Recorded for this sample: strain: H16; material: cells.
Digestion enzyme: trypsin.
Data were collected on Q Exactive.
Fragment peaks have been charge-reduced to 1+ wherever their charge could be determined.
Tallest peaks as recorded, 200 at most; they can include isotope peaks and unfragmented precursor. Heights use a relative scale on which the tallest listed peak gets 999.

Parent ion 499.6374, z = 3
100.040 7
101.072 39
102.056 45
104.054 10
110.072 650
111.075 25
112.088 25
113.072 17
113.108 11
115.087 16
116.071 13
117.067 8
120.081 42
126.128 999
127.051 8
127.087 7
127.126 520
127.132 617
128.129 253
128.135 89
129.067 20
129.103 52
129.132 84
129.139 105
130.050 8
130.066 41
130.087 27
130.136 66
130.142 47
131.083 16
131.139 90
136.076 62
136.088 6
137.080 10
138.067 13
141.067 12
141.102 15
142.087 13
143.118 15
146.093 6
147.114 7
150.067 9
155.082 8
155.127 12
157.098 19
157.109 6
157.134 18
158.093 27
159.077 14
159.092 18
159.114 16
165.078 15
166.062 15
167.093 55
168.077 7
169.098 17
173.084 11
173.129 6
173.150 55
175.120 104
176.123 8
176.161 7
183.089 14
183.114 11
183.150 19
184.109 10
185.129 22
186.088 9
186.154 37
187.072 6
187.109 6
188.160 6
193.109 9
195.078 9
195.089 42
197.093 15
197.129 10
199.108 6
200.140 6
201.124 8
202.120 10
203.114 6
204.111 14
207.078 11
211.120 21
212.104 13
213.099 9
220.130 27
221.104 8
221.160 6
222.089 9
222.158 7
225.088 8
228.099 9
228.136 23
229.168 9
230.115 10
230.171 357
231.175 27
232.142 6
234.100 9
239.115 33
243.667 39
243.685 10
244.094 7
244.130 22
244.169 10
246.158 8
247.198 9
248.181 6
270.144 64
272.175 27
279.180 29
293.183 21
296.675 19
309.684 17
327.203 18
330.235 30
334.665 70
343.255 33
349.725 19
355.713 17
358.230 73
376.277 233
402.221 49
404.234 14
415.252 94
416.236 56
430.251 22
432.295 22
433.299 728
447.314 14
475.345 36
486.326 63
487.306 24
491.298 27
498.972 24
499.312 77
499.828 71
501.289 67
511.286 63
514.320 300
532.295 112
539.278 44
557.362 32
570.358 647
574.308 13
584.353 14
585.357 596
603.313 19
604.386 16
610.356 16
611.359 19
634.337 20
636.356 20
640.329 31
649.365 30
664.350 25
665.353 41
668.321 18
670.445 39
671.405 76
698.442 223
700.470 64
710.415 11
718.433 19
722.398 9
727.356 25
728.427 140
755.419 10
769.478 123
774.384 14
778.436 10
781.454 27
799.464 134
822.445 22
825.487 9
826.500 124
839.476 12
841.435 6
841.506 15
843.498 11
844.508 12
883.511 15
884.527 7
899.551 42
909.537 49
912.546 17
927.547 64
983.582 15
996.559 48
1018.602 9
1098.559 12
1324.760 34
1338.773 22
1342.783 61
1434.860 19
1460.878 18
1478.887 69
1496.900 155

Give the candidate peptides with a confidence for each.
1. [+229.1629]-QGVAIAGTHGK[+229.1629] 99%

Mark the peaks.
imm(Q): 101.072
imm(H): 110.072
imm(H) M+1: 111.075
tag reporter: 126.128
tag reporter: 127.126
tag reporter: 127.132
tag reporter: 128.129
tag reporter: 128.135
int AG: 129.067
int GV-CO: 129.103
tag reporter: 129.132
tag reporter: 129.139
tag reporter: 130.136
tag reporter: 130.142
int GT-CO: 131.083
tag reporter: 131.139
int GT-H2O: 141.067
int GV: 157.098
int AI-CO: 157.134
int GT: 159.077
int HG-CO: 167.093
int AI: 185.129
int HG: 195.089
int TH-CO: 211.120
int AGT-H2O: 212.104
int TH-H2O: 221.104
int GVA: 228.136
int AGT: 230.115
tag ion: 230.171
tag ion M+1: 231.175
int TH: 239.115
y(4)-H2O++: 327.203
a(1): 330.235
y(5)-H2O++: 355.713
b(1): 358.230
y(1): 376.277
b(2): 415.252
y(2): 433.299
a(3): 486.326
b(3): 514.320
a(4): 557.362
y(3): 570.358
b(4): 585.357
a(5): 670.445
y(4): 671.405
b(5): 698.442
y(5)-H2O: 710.415
y(5): 728.427
b(6): 769.478
y(6)-H2O: 781.454
y(6): 799.464
b(7): 826.500
a(8): 899.551
b(8)-H2O: 909.537
y(7): 912.546
b(8): 927.547
y(8): 983.582
precursor: 1496.900

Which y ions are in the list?
y1, y2, y3, y4, y5, y6, y7 and y8.

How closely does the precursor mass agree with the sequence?
Expected m/z 499.6365; deviation +1.8 ppm.